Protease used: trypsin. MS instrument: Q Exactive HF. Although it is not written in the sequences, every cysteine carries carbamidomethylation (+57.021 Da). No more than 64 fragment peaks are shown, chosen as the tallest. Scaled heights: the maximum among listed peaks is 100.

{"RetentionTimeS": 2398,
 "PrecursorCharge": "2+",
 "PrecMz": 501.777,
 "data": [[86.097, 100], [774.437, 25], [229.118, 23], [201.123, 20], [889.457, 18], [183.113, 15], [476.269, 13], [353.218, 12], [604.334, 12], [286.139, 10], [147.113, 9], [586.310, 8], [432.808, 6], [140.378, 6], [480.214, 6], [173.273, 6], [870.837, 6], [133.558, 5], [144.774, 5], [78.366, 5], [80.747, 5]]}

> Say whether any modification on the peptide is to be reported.
Modifications to report: none.

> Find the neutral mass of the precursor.
Result 1001.539 Da; calc: (m/z − 1.00728) × 2.

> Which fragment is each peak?
y1 147.113
y4 476.269
y5 604.334
y7 774.437
y8 889.457
b2 229.118
b3 286.139
y5-H2O 586.310
a2 201.123
immonium L/I 86.097

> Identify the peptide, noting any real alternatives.
LDGLQDTIK, near certain

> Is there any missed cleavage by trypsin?
No, none.

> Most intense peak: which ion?
m/z 86.097 corresponds to immonium L/I, i.e. the immonium ion of leucine or isoleucine.

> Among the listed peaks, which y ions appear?
y1, y4, y5, y7 and y8.

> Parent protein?
A-type flagellar hook-associated protein 2 (fliD, O33421, Pseudomonas aeruginosa), residues 415 to 423 (other genes whose proteins hold it: 2).